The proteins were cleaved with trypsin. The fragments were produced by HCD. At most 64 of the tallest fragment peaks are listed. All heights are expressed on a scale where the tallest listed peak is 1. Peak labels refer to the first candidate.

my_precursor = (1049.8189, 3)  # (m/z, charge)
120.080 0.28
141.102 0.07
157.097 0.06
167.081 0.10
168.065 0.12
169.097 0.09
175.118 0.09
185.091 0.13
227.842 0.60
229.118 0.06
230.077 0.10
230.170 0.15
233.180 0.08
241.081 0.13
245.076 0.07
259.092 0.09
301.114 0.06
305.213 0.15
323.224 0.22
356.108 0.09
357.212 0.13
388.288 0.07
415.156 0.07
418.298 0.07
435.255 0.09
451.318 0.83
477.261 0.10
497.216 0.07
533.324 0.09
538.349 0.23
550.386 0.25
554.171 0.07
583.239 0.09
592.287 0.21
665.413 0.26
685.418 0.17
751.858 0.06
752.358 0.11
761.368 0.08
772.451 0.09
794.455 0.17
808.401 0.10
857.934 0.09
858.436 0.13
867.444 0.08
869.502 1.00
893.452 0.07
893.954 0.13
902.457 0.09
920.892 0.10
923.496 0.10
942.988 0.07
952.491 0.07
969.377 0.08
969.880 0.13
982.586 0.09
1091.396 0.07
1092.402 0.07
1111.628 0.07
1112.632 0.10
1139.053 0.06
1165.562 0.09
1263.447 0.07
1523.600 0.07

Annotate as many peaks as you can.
{"y1 +K(+304.21)": 451.318, "y2 +S": 538.349, "y3 +F": 685.418, "y4 +S": 772.451, "y5 +P": 869.502, "y5++": 435.255, "y6 +I": 982.586, "y7 +E": 1111.628, "b2 +(+304.21)-GD": 477.261, "b3 +D": 592.287, "b7": 1091.396, "b9 +GD": 1263.447, "b11 +FL": 1523.600, "internal DNA": 301.114, "internal NDNA": 415.156, "imm(F)": 120.080, "whole tag": 305.213, "b7 13C": 1092.402}

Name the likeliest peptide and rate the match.
(+304.21)-GDDM(+15.99)S(+79.97)NAGDFLNDNAVEIPSFSK(+304.21) [99%]

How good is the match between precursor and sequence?
Error -1.7 ppm vs. calculated m/z 1049.8206.

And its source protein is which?
WD repeat and HMG-box DNA-binding protein 1 (WDHD1, O75717), residues 329 to 351.

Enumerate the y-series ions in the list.
y1, y2, y3, y4, y5, y6 and y7.

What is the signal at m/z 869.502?
The peak at m/z 869.502 is the ion y5, which here means the last 5 residues (PSFSK), charge 1+.